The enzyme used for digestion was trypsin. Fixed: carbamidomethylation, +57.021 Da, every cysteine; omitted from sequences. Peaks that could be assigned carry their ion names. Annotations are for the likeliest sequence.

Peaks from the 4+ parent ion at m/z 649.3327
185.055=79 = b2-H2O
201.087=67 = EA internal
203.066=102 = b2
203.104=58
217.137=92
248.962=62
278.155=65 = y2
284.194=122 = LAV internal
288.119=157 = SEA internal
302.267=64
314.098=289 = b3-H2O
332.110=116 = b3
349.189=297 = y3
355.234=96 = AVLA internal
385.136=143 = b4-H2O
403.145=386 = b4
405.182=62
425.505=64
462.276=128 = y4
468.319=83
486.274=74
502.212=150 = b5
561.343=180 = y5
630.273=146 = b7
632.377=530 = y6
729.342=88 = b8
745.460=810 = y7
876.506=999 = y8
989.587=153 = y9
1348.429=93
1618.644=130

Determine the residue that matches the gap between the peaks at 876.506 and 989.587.
Spacing 113.081 -> leucine or isoleucine (L/I), residue mass 113.084.

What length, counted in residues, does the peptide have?
27 residues long.

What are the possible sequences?
1. DSEAVGAVGTSTVGSSEAIMLAVLAMK, confident, 99%